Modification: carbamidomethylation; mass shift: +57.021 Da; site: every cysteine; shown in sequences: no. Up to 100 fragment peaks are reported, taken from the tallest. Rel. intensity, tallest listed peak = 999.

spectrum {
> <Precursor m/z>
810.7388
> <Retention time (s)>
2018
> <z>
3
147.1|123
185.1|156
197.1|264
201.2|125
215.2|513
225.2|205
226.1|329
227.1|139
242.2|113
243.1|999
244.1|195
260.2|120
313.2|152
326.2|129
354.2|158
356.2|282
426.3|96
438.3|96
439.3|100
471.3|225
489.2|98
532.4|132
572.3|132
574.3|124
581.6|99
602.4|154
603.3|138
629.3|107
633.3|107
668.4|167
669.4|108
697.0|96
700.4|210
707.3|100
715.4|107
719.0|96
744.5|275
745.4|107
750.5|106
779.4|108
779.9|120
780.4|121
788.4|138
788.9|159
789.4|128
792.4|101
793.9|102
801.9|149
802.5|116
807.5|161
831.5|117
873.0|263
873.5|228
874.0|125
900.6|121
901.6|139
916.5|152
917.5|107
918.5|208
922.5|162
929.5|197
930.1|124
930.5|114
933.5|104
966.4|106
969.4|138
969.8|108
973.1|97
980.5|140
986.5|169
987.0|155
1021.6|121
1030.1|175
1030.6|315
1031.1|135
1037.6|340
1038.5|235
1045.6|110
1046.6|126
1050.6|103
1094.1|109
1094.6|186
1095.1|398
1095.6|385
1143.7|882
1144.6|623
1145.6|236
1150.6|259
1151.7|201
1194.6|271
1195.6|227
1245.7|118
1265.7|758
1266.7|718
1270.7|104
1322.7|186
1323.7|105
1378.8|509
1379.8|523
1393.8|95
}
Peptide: EIESNLYTSHLPQSSPDMILR (confident, 99%)
Calculated mass: 2429.1897 Da; Share of listed intensity explained: 33%; Bond coverage: 12 of 20; Protein match: Tritrans,polycis-undecaprenyl-diphosphate synthase (geranylgeranyl-diphosphate specific) (uppS, A9A3Q0); Precursor neutral mass: 2429.195 Da
Identified fragments: y4 = 532.4, y6 = 744.5, y7 = 831.5, y8 = 918.5, y9 = 1046.6, y10 = 1143.7, y10 2+ = 572.3, y12 = 1393.8, y15 2+ = 873.0, y16 2+ = 929.5, y17 2+ = 986.5, y18 2+ = 1030.1, y19 2+ = 1094.6, b2 = 243.1, b9 = 1037.6, y8-H2O = 900.6, b2-H2O = 225.2, b3-H2O = 354.2, b6-H2O = 668.4, a2 = 215.2, y11 2+ or y5-H2O = 629.3, y6 M+1 = 745.4, b9 M+1 = 1038.5, y10 M+1 = 1144.6

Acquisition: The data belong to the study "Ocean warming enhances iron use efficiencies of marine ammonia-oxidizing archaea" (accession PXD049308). Taxon: Nitrosopumilus maritimus SCM1. Experimental condition: strain: SCM1; material: whole cells; medium: trace metal clean medium with 1 mM ammonia. The protein sample was treated with trypsin for digestion. MS/MS acquired on Orbitrap Fusion. Fragment masses are of low resolution, good to about 0.5 m/z.